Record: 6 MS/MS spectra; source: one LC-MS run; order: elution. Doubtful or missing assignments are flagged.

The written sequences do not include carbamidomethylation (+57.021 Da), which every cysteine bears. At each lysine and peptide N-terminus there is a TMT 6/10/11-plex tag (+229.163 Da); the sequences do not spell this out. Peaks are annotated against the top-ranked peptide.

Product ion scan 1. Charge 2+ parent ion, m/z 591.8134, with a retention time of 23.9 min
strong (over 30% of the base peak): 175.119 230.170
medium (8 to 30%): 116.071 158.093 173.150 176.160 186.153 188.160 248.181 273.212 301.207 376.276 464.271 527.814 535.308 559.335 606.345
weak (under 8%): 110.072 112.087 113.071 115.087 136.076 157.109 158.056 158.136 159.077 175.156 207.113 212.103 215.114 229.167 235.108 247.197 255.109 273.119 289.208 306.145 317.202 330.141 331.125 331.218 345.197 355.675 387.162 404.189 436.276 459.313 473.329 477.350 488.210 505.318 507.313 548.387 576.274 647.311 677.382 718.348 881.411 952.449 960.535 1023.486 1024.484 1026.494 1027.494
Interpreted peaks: y1 +R at 175.119; y4 +GGD at 404.189; y6 +AT at 576.274; y7 +A at 647.311; y8 +A at 718.348; y9 +Y at 881.411; b1 +A at 301.207; b2 +Y at 464.271; b3 +A at 535.308; b4 +A at 606.345; b5 +A at 677.382; y1-H2O at 157.109; y1-NH3 at 158.093; y2-NH3 at 273.119; y3-NH3 at 330.141; y4-NH3 at 387.162; y5-NH3 at 488.210; a1 at 273.212; a2 at 436.276; a3 at 507.313; internal TG at 159.077; internal YA-CO at 207.113; internal YA at 235.108; internal YAA at 306.145; internal TGGD at 331.125; imm. R-NH3 at 112.087; imm. Y at 136.076; whole tag at 230.170
Proposed peptide: AYAAATGGDR via the M+1 peak (prob. 0.99)
Molecular formula: C47[13C]4H81N14[15N]O17
Calculated mass: 1180.6039 Da
Backbone bonds with an ion: 7 of 9
Precursor neutral mass: 1181.612 Da (M+1 peak)

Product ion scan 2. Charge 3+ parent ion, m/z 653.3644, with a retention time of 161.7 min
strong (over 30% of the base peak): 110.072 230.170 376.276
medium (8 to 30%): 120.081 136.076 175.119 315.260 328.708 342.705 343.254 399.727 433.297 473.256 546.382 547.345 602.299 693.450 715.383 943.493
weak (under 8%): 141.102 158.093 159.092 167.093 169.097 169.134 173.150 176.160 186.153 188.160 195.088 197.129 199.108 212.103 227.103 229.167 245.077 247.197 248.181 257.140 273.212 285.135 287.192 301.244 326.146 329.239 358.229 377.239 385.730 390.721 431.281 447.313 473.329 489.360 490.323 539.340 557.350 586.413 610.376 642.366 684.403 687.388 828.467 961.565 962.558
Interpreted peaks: y1 +K at 376.276; y2 +Y at 539.340; y3 +A at 610.376; b1 +L at 343.254; b2 +F at 490.323; b3 +G at 547.345; b4 +H at 684.403; b4²⁺ at 342.705; b5²⁺ +N at 399.727; b6²⁺ +F at 473.256; b5-H2O²⁺ at 390.721; a1 at 315.260; imm. H at 110.072; imm. F at 120.081; imm. Y at 136.076; whole tag at 230.170
Proposed peptide: LFGHNFAPAYAYK via the M+1 peak (prob. 0.99)
Molecular formula: C90[13C]8H139N19[15N]2O21
Calculated mass: 1956.0663 Da
Backbone bonds with an ion: 9 of 12
Protein match: C2 domain-containing protein (EMIHUDRAFT_111026, R1FHL7)
Precursor neutral mass: 1957.071 Da (M+1 peak)

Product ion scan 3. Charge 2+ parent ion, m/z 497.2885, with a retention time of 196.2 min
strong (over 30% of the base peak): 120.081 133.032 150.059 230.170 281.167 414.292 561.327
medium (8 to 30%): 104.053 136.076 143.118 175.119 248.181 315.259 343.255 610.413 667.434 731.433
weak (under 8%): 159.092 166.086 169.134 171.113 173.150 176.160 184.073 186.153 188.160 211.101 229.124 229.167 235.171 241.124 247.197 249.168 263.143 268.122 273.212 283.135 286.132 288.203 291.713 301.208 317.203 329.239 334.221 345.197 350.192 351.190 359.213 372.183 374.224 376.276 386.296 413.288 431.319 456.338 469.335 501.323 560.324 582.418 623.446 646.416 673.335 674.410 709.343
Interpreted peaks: y1 +M at 150.059; y2 +I at 263.143; b1 +L at 343.255; b2 +A at 414.292; b3 +M[Oxidation] at 561.327; b4 +L at 674.410; b5 +G at 731.433; b4-CH4SO at 610.413; b5-CH4SO at 667.434; a1 at 315.259; a2 at 386.296; a4 at 646.416; internal LG-CO at 143.118; internal LG at 171.113; imm. M at 104.053; whole tag at 230.170
Proposed peptide: LAM[Oxidation]LGIM (prob. 0.40) / LAM[Oxidation]IGLM (prob. 0.40) / LAM[Oxidation]IGIM (prob. 0.15)
The I/L forms fit the peaks equally well.
Precursor neutral mass: 992.562 Da

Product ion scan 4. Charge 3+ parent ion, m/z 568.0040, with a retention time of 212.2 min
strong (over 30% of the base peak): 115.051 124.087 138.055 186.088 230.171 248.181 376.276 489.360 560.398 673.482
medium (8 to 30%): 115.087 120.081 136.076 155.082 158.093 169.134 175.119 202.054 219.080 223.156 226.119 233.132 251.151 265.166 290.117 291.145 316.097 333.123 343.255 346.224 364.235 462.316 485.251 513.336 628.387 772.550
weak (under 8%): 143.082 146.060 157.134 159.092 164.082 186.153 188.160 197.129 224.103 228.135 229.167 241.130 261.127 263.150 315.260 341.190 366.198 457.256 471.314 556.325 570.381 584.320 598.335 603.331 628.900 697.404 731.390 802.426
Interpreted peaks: y1 +R at 175.119; b5 at 603.331; b7 +AG at 731.390; b8 +A at 802.426; y1-NH3 at 158.093; b3-H2O at 457.256; whole tag at 230.171
Proposed peptide: SSAGAAGALVVALIDR via the M+2 peak (prob. 0.45)
Precursor neutral mass: 1700.990 Da (M+2 peak)

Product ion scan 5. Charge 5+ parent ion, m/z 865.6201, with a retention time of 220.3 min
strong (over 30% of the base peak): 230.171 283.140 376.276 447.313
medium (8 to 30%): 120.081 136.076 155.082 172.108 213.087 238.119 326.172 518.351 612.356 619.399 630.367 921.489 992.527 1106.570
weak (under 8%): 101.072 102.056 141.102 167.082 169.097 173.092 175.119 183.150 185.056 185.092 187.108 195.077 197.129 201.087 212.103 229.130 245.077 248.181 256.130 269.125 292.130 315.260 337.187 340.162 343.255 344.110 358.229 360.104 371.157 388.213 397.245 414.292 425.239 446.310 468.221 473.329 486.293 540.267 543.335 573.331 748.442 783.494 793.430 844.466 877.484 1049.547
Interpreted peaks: y1 +K at 376.276; y2 +A at 447.313; y3 +A at 518.351; y4 +T at 619.399; y5 +E at 748.442; y6 +E at 877.484; b1 +I at 343.255; b2 +A at 414.292; b3 +E at 543.335; b4 +S at 630.367; b5 +Y at 793.430; b6 +Q at 921.489; b7 +A at 992.527; b8 +G at 1049.547; b9 +G at 1106.570; b4-H2O at 612.356; a1 at 315.260; internal GP at 155.082; internal TA at 173.092; internal PD-CO at 185.092; internal VP at 197.129; internal AE at 201.087; internal GGP at 212.103; internal PD at 213.087; internal PTG-H2O at 238.119; internal ED at 245.077; internal PTG at 256.130; internal GGPG at 269.125; internal PGQ at 283.140; internal YQ at 292.130; internal PDL at 326.172; internal GPGQ at 340.162; internal EDD at 360.104; internal PTGD at 371.157; internal VPDL at 425.239; internal PDLVD at 540.267; imm. Q at 101.072; imm. E at 102.056; imm. F at 120.081; imm. Y at 136.076; whole tag at 230.171
Proposed peptide: IAESYQAGGPGQIPTGDAEDDEDVPDLVDNFEETAAK via the M+2 peak (prob. 0.90)
Molecular formula: C180[13C]8H287N43[15N]2O71
Calculated mass: 4321.0440 Da
Backbone bonds with an ion: 15 of 36
Protein match: Nascent polypeptide-associated complex subunit beta (EMIHUDRAFT_438269, R1DCP8)
Precursor neutral mass: 4323.064 Da (M+2 peak)

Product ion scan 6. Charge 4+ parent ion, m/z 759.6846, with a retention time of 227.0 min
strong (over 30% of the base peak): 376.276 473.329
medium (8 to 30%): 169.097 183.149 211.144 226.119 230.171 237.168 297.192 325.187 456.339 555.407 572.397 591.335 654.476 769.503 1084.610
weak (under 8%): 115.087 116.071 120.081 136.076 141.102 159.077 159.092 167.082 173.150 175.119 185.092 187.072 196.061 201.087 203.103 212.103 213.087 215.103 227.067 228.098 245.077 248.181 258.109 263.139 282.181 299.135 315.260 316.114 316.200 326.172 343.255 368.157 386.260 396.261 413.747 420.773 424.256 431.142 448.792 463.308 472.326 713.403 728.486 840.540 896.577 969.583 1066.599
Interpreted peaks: y1 +K at 376.276; y2 +P at 473.329; y2²⁺ at 237.168; y3 +V at 572.397; y5 +GV at 728.486; y7 +PA at 896.577; y7²⁺ at 448.792; b1 +I at 343.255; b2 +I at 456.339; b3 +V at 555.407; b4 +V at 654.476; b5 +D at 769.503; b6 +A at 840.540; b7 +E at 969.583; b8 +D at 1084.610; b8-H2O at 1066.599; a1 at 315.260; internal PA-CO at 141.102; internal AS at 159.077; internal PA at 169.097; internal PL-CO at 183.149; internal DP-CO at 185.092; internal DA at 187.072; internal AE at 201.087; internal PL at 211.144; internal DP at 213.087; internal VD at 215.103; internal PAG at 226.119; internal ED-H2O at 227.067; internal ED at 245.077; internal AAD at 258.109; internal PLA at 282.181; internal DAE at 316.114; internal PAGV at 325.187; internal DPL at 326.172; internal PAGVV at 424.256; internal DAED at 431.142; whole tag at 230.171
Proposed peptide: IIVVDAEDPLAASASSAADLPAGVVPK via the M+1 peak (prob. 0.99)
Molecular formula: C130[13C]8H230N30[15N]2O43
Calculated mass: 3033.7004 Da
Backbone bonds with an ion: 13 of 26
Precursor neutral mass: 3034.709 Da (M+1 peak)

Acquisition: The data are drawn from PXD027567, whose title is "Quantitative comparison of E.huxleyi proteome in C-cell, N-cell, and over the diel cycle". Sample: Emiliania huxleyi. The proteins had been digested by trypsin. The spectra come from Q Exactive HF, and fragmentation was by HCD.